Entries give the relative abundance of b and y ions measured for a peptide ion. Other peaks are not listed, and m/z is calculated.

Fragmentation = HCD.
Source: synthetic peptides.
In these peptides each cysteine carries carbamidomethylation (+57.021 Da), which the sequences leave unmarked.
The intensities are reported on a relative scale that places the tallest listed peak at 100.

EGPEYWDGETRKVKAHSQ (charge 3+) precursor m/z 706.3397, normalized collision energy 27
147.076 ... 6 y1
187.071 ... 3 b2
234.108 ... 8 y2
284.124 ... 4 b3
371.167 ... 4 y3
413.167 ... 3 b4
442.204 ... 3 y4
527.809 ... 9 y9^2+
570.299 ... 4 y5
576.230 ... 3 b5
592.331 ... 1 y10^2+
620.841 ... 32 y11^2+
669.368 ... 5 y6
678.355 ... 38 y12^2+
771.395 ... 100 y13^2+
797.463 ... 1 y7
852.926 ... 54 y14^2+
877.336 ... 1 b7
917.448 ... 14 y15^2+
965.974 ... 7 y16^2+
985.971 ... 2 b17^2+
994.485 ... 3 y17^2+

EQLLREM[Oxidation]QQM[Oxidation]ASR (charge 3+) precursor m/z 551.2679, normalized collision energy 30
175.119 ... 6 y1
258.108 ... 19 b2
262.151 ... 7 y2
304.645 ... 3 y5^2+
333.188 ... 23 y3
371.193 ... 2 b3
442.192 ... 3 y7^2+
480.223 ... 33 y4
584.763 ... 59 y9^2+
608.282 ... 21 y5
641.306 ... 73 y10^2+
697.848 ... 100 y11^2+
736.341 ... 10 y6
761.877 ... 3 y12^2+
916.456 ... 2 b7
1012.419 ... 3 y8

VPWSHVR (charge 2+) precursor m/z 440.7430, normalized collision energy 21
175.119 ... 2 y1
197.128 ... 7 b2
274.187 ... 1 y2
342.682 ... 9 y5^2+
391.209 ... 100 y6^2+
411.246 ... 2 y3
498.278 ... 9 y4
684.358 ... 21 y5
781.410 ... 8 y6

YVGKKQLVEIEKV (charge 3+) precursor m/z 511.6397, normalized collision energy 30
118.086 ... 9 y1
246.181 ... 22 y2
263.139 ... 29 b2
358.713 ... 3 y6^2+
375.224 ... 10 y3
409.250 ... 1 b7^2+
458.784 ... 3 b8^2+
479.284 ... 4 y8^2+
488.308 ... 10 y4
523.306 ... 4 b9^2+
543.332 ... 6 y9^2+
576.350 ... 3 b5
579.848 ... 4 b10^2+
607.379 ... 1 y10^2+
617.350 ... 30 y5
635.890 ... 100 y11^2+
644.369 ... 6 b11^2+
685.424 ... 29 y12^2+
708.417 ... 5 b12^2+
716.419 ... 13 y6
817.493 ... 4 b7
829.503 ... 6 y7
916.561 ... 1 b8
957.562 ... 3 y8
1045.604 ... 3 b9
1085.656 ... 4 y9